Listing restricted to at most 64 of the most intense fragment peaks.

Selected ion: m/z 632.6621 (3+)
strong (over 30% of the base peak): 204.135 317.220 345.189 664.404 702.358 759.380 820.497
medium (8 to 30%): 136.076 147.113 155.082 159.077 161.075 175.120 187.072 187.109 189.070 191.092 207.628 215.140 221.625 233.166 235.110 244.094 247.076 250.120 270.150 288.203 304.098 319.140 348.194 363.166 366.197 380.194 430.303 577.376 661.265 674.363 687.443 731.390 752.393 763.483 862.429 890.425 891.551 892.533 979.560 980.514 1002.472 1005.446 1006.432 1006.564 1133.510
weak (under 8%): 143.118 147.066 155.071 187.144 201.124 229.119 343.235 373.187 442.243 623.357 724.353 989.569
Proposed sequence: RTSPPYGMDAGVSFILGK
Conf.: 99%
PTMs: none; Chemical formula: C85H134N22O25S; Calculated mass: 1894.9611 Da; Mass error: +1.8 ppm; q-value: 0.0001; Neutral mass: 1894.964 Da
Fragment annotation:
- 136.08: imm. Y
- 147.11: y(1)
- 159.08: int DA-CO
- 161.08: int GM-CO
- 187.07: int DA
- 187.11: y(2)-NH3
- 189.07: int GM
- 204.14: y(2)
- 221.63: b(4)²⁺
- 235.11: int SF
- 244.09: int DAG
- 247.08: int MD
- 270.15: b(5)²⁺
- 304.10: int GMD
- 317.22: y(3)
- 345.19: b(3)
- 348.19: int SFI
- 380.19: b(7)²⁺
- 430.30: y(4)
- 442.24: b(4)
- 577.38: y(5)
- 661.27: int PPYGMD
- 664.40: y(6)
- 674.36: a(6)
- 702.36: b(6)
- 731.39: a(7)
- 759.38: b(7)
- 763.48: y(7)
- 820.50: y(8)
- 862.43: a(8)
- 890.43: b(8)
- 1005.45: b(9)
- 1006.56: y(10)
- 1133.51: b(11)

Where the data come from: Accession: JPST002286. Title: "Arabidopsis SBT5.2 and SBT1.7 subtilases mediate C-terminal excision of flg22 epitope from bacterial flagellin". Sample details: organism: Arabidopsis thaliana; strain: Columbia; material: submerged culture medium; genotype: wild type; medium: B5 liquid medium with 1% sucrose; extract: Lys-C/trypsin digest. Enzyme used for proteolysis: trypsin. These are HCD spectra acquired on Q Exactive.